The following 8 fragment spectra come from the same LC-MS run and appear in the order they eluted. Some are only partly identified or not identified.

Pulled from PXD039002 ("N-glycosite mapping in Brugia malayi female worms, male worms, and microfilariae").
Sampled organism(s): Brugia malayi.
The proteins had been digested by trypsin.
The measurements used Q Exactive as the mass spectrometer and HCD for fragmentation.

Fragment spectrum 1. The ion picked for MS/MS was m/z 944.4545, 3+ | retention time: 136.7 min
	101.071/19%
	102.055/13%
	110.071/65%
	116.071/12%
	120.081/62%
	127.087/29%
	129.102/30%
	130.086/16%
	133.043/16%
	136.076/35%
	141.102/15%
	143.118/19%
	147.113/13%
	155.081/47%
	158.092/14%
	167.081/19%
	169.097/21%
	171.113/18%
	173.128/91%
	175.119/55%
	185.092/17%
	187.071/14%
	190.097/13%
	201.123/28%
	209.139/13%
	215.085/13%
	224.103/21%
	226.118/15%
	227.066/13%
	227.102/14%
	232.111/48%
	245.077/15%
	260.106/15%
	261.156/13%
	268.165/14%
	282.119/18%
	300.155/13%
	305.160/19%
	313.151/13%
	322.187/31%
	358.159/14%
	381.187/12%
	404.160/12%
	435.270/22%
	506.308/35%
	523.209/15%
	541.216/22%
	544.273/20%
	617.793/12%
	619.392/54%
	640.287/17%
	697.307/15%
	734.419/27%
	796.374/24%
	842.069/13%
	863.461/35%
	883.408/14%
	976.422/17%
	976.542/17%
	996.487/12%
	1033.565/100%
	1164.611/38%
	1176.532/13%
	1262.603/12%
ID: C[+57.0215]VGSHVGVSIGEDGPSQMGLEDIALFR picked at isotope +1
Confidence: 0.98
Modified residues: carbamidomethylation on C1
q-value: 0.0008
Species: Brugia malayi
Neutral mass: 2830.342 Da (M+1 peak)
Peak labels: 175.119 is y1; 322.187 is y2; 435.270 is y3; 506.308 is y4; 619.392 is y5; 734.419 is y6; 863.461 is y7; 976.542 is y8; 1033.565 is y9; 1164.611 is y10; 260.106 is b2; 404.160 is b4; 541.216 is b5; 640.287 is b6; 697.307 is b7; 796.374 is b8; 883.408 is b9; 996.487 is b10; 158.092 is y1-NH3; 305.160 is y2-NH3; 523.209 is b5-H2O; 133.043 is a1; 232.111 is a2; 127.087 is GP-CO internal; 143.118 is IG-CO internal; 155.081 is GP internal; 167.081 is PS-H2O internal; 171.113 is IG internal; 173.128 is SI-CO internal; 185.092 is PS internal; 187.071 is GE internal; 201.123 is SI internal; 227.066 is ED-H2O internal; 245.077 is ED internal; 282.119 is GSH internal; 300.155 is IGE internal; 313.151 is PSQ internal; 358.159 is LED internal; 381.187 is VGSH internal; 101.071 is imm Q; 102.055 is imm E; 110.071 is imm H; 120.081 is imm F

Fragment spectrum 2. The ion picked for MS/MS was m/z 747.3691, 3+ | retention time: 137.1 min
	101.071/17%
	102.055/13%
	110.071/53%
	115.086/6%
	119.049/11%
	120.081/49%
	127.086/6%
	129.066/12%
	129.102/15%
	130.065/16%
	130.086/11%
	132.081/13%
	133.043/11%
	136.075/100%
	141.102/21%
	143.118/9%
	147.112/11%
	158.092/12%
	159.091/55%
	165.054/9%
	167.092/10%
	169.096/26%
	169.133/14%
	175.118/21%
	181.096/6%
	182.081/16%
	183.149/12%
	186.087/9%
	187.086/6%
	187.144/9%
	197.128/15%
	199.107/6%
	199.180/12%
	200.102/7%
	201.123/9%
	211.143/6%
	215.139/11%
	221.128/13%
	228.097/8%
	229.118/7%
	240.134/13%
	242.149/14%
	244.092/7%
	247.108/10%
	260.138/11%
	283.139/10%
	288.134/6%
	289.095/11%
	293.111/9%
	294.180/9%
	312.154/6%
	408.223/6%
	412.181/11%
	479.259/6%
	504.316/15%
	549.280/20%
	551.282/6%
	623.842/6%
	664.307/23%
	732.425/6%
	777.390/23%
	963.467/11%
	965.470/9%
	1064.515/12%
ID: GSTPANELQIYTWLDC[+57.0215]TLR picked at isotope +2
Confidence: 0.90
Modified residues: carbamidomethylation on C16
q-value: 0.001
Species: Brugia malayi
Neutral mass: 2239.085 Da (M+2 peak)
Peak labels: 175.118 is y1; 549.280 is y4; 664.307 is y5; 777.390 is y6; 963.467 is y7; 1064.515 is y8; 158.092 is y1-NH3; 228.097 is b3-H2O; 283.139 is PAN internal; 412.181 is PANE internal; 101.071 is imm Q; 102.055 is imm E; 133.043 is imm C(cam); 136.075 is imm Y; 159.091 is imm W

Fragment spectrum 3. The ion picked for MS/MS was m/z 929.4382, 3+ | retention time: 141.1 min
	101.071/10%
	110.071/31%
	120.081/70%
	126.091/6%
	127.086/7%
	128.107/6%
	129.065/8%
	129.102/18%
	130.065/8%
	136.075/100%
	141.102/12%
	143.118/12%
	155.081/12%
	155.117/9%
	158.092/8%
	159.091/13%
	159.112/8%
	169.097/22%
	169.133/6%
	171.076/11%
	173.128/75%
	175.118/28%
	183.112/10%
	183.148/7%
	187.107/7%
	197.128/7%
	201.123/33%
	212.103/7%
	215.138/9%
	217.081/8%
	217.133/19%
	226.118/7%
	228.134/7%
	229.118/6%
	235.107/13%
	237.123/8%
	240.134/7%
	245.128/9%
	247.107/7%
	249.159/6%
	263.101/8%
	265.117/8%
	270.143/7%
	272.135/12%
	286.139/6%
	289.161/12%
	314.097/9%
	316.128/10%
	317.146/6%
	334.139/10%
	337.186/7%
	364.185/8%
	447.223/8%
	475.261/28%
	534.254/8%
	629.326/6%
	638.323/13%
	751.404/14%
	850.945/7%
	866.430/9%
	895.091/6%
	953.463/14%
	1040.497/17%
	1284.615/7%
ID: SIYTSIFDDTVNSGPFSSDLYSVNR picked at isotope +2
Confidence: 0.80
Runners-up: SIYTSIFDDTVN[+0.9840]SGPFSSDLYSVNR picked at isotope +1 - 0.05
Species: Brugia malayi
Neutral mass: 2785.293 Da (M+2 peak)
Peak labels for the leading candidate: 175.118 is y1; 289.161 is y2; 475.261 is y4; 638.323 is y5; 751.404 is y6; 866.430 is y7; 953.463 is y8; 1040.497 is y9; 1284.615 is y11; 201.123 is b2; 364.185 is b3; 158.092 is y1-NH3; 272.135 is y2-NH3; 183.112 is b2-H2O; 447.223 is b4-H2O; 534.254 is b5-H2O; 173.128 is a2; 127.086 is GP-CO internal; 155.081 is GP internal; 159.112 is SV-CO internal; 169.097 is SV-H2O internal; 187.107 is SV internal; 217.081 is DT internal; 217.133 is PF-CO internal; 229.118 is DL internal; 235.107 is FS internal; 237.123 is YT-CO internal; 245.128 is PF internal; 247.107 is YT-H2O internal; 263.101 is FD internal; 265.117 is YT internal; 120.081 is imm F; 136.075 is imm Y

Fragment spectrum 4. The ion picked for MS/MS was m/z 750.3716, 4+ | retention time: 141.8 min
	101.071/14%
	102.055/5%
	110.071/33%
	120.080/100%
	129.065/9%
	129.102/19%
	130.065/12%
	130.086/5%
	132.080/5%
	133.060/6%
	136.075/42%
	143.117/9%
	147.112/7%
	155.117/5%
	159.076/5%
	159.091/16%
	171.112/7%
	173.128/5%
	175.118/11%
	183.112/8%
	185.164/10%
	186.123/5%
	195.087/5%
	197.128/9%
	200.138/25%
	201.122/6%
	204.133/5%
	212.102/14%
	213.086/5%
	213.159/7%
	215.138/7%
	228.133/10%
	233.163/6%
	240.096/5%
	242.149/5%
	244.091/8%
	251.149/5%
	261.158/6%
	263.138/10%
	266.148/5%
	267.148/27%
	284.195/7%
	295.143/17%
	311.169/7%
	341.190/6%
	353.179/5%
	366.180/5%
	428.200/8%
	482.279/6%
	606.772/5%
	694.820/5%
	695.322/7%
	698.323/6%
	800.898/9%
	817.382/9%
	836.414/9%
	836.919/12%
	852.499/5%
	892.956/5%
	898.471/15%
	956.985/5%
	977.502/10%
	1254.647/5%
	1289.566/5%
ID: NIDQLDDAAQQLAVLVNDDKPYSEHGK picked at isotope +2
Confidence: 0.90
Modified residues: none
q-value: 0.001
Species: Brugia malayi
Neutral mass: 2997.457 Da (M+2 peak)
Peak labels: 147.112 is y1; 204.133 is y2; 341.190 is y3; 817.382 is y7; 1289.566 is y11; 694.820 is y12(2+); 800.898 is y14(2+); 836.414 is y15(2+); 892.956 is y16(2+); 956.985 is y17(2+); 228.133 is b2; 129.102 is y1-H2O; 130.086 is y1-NH3; 186.123 is y2-H2O; 200.138 is a2; 284.195 is LAV internal; 101.071 is imm Q; 102.055 is imm E; 110.071 is imm H; 136.075 is imm Y; 695.322 is y12(2+) M+1; 836.919 is y15(2+) M+1

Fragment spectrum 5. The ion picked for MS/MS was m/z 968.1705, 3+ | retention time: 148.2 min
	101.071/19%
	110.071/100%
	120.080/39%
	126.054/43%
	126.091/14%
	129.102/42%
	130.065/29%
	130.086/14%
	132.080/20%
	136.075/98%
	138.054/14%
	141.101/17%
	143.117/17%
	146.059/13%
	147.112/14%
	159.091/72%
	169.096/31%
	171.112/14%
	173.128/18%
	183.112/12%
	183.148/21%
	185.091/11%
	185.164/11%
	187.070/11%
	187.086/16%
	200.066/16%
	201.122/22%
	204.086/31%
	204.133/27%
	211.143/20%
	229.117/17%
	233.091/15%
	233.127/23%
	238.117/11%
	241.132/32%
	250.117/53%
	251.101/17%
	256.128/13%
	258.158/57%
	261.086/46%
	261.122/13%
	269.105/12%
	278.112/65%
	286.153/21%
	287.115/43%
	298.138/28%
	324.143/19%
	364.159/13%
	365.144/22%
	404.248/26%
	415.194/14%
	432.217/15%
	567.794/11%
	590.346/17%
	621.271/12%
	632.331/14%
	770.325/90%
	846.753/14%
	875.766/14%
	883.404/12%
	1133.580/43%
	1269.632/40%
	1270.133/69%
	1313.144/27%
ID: LVSIVEFDPDGNPTGIIPLIDGGTEGFK picked at isotope +2
Confidence: 0.50
Neutral mass: 2901.490 Da (M+2 peak)
Peak labels: 147.112 is y1; 1133.580 is y11; 129.102 is y1-H2O; 130.086 is y1-NH3; 185.164 is a2; 120.080 is imm F

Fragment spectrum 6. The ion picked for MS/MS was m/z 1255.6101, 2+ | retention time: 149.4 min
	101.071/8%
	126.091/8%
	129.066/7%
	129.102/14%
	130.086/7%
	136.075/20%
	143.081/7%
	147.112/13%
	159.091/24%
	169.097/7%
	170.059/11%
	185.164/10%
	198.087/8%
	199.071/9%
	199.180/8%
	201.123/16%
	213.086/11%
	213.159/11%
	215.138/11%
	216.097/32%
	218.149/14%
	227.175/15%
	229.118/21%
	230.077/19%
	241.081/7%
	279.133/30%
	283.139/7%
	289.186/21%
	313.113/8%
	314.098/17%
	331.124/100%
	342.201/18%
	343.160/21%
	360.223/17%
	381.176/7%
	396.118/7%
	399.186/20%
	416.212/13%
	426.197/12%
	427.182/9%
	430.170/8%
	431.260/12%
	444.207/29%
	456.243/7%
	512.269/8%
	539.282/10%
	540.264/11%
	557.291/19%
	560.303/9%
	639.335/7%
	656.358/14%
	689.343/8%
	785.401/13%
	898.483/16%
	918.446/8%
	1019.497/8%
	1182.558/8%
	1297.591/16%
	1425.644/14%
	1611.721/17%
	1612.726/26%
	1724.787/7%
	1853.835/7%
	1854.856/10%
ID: TNDLLVEIWQDYTTQEEAAAAK picked at isotope +1
Confidence: 0.98
Modified residues: none
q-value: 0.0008
Species: Brugia malayi
Neutral mass: 2509.206 Da (M+1 peak)
Peak labels: 147.112 is y1; 218.149 is y2; 289.186 is y3; 360.223 is y4; 431.260 is y5; 560.303 is y6; 689.343 is y7; 918.446 is y9; 1019.497 is y10; 1182.558 is y11; 1297.591 is y12; 1425.644 is y13; 1611.721 is y14; 1853.835 is y16; 216.097 is b2; 331.124 is b3; 444.207 is b4; 557.291 is b5; 656.358 is b6; 785.401 is b7; 898.483 is b8; 129.102 is y1-H2O; 130.086 is y1-NH3; 201.123 is y2-NH3; 198.087 is b2-H2O; 199.071 is b2-NH3; 313.113 is b3-H2O; 314.098 is b3-NH3; 426.197 is b4-H2O; 427.182 is b4-NH3; 539.282 is b5-H2O; 540.264 is b5-NH3; 639.335 is b6-NH3; 416.212 is a4; 143.081 is AA internal; 185.164 is LV-CO internal; 199.180 is LL-CO internal; 213.159 is LV internal; 227.175 is LL internal; 229.118 is DL internal; 230.077 is ND internal; 342.201 is DLL internal; 343.160 is NDL internal; 430.170 is WQD internal; 456.243 is NDLL internal; 101.071 is imm Q; 136.075 is imm Y; 159.091 is imm W; 1612.726 is y14 M+1

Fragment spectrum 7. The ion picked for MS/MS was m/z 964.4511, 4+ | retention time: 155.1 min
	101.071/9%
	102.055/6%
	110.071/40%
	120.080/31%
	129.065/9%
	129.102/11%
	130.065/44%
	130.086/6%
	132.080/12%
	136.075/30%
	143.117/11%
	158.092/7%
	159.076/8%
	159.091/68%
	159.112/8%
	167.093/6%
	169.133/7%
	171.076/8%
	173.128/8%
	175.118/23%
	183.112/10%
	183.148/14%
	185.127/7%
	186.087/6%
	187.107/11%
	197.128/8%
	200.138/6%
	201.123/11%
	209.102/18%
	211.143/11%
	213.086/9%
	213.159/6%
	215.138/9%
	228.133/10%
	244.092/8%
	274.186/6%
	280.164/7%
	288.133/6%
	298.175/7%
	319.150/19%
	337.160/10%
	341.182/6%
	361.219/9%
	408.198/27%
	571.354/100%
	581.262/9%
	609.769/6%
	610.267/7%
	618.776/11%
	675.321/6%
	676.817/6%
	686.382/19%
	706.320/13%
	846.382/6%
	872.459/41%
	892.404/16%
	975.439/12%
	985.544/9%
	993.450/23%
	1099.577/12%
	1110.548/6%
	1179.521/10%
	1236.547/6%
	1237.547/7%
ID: HAQAPSNWTWGIDGC[+57.0215]TGQLADMNELNIWDPLSVR picked at isotope +2
Confidence: 0.60
Runners-up: HAQAPSNWTWGIDGC[+57.0215]TGQLADMN[+0.9840]ELNIWDPLSVR picked at isotope +1 - 0.30; HAQAPSNWTWGIDGC[+57.0215]TGQ[+0.9840]LADMNELNIWDPLSVR picked at isotope +1 - 0.05
Species: Brugia malayi
Neutral mass: 3853.775 Da (M+2 peak)
Peak labels for the leading candidate: 175.118 is y1; 274.186 is y2; 361.219 is y3; 571.354 is y5; 686.382 is y6; 872.459 is y7; 985.544 is y8; 1099.577 is y9; 209.102 is b2; 337.160 is b3; 408.198 is b4; 706.320 is b7; 892.404 is b8; 993.450 is b9; 1179.521 is b10; 1236.547 is b11; 618.776 is b11(2+); 675.321 is b12(2+); 158.092 is y1-NH3; 319.150 is b3-H2O; 288.133 is b6-NH3(2+); 975.439 is b9-H2O; 581.262 is b10-H2O(2+); 609.769 is b11-H2O(2+); 610.267 is b11-NH3(2+); 159.076 is TG internal; 159.112 is SV-CO internal; 173.128 is LS-CO internal; 183.112 is LS-H2O internal; 183.148 is PL-CO internal; 185.127 is LA internal; 186.087 is GQ internal; 187.107 is SV internal; 200.138 is LN-CO internal; 201.123 is LS internal; 211.143 is PL internal; 213.086 is DP internal; 228.133 is LN internal; 244.092 is NE internal; 280.164 is PLS-H2O internal; 298.175 is PLS internal; 101.071 is imm Q; 102.055 is imm E; 110.071 is imm H; 159.091 is imm W; 1237.547 is b11 M+1

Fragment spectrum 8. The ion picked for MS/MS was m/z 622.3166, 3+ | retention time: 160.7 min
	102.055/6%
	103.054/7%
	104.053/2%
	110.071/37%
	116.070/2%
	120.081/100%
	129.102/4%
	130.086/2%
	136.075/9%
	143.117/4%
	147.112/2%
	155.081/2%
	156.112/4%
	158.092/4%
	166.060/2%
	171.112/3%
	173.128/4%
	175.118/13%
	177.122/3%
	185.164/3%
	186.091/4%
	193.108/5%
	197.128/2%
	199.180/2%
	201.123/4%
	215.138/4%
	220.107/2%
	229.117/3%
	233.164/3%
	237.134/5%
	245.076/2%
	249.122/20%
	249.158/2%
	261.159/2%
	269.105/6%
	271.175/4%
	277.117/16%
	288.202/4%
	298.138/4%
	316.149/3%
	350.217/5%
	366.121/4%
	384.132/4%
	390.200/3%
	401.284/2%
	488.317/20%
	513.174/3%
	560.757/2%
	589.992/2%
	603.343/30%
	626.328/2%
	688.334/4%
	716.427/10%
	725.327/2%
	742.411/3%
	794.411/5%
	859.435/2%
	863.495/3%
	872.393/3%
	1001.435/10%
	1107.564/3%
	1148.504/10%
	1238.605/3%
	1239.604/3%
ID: FEIVHMDEFIDSLLR picked at isotope +1
Confidence: 0.99
Modified residues: none
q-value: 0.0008
Species: Brugia malayi
Neutral mass: 1863.928 Da (M+1 peak)
Peak labels: 175.118 is y1; 288.202 is y2; 401.284 is y3; 488.317 is y4; 603.343 is y5; 716.427 is y6; 863.495 is y7; 1107.564 is y9; 1238.605 is y10; 688.334 is y11(2+); 794.411 is y13(2+); 277.117 is b2; 390.200 is b3; 626.328 is b5; 872.393 is b7; 1001.435 is b8; 1148.504 is b9; 158.092 is y1-NH3; 271.175 is y2-NH3; 249.122 is a2; 173.128 is SL-CO internal; 201.123 is SL internal; 229.117 is ID internal; 233.164 is FI-CO internal; 237.134 is VH internal; 245.076 is DE internal; 261.159 is FI internal; 269.105 is HM internal; 298.138 is IDS-H2O internal; 316.149 is IDS internal; 350.217 is IVH internal; 384.132 is HMD internal; 513.174 is HMDE internal; 102.055 is imm E; 104.053 is imm M; 110.071 is imm H; 120.081 is imm F; 1239.604 is y10 M+1